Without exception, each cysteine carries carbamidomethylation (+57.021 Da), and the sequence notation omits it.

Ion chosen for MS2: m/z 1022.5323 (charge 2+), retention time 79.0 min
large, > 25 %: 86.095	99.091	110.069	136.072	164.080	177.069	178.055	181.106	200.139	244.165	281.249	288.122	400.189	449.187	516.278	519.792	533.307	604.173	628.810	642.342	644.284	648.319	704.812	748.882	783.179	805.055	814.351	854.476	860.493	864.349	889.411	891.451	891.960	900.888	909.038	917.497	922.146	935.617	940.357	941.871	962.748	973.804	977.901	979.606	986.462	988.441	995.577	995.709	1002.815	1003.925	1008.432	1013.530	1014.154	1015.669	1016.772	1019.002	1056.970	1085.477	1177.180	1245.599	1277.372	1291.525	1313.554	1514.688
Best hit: VYLGDEAHELGLVDSLGTR
How sure: 90%
Modified residues: none | Monoisotopic mass: 2043.0273 Da | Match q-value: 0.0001 | Protein match: Signal peptide peptidase SppA (sppA, I3R2W6) | Measured neutral mass: 2043.050 Da
Annotation: {"86.095": "imm L/I", "110.069": "imm H", "516.278": "y5-NH3", "533.307": "y5", "648.319": "y6", "748.882": "y14++", "860.493": "y8", "891.451": "y17++", "891.960": "y17++ isotope", "917.497": "y9", "1013.530": "prec-H2O++"}

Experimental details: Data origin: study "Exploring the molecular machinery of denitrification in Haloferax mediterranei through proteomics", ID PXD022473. The sample was obtained from Haloferax mediterranei ATCC 33500. Sample details: strain: R-4 (ATCC 33500); material: membrane fraction (detergent micelles); genotype: wild type; treatment: anaerobic with 50 mM nitrate (denitrifying); time: 6 days anaerobic incubation; medium: 20% salt water with 0.5% yeast extract; extract: Triton X-100 solubilised membrane proteins; method: reversed-phase peptide LC, positive ESI QTOF, Auto MS/MS. Cleaved with trypsin. Fragmentation technique: CID.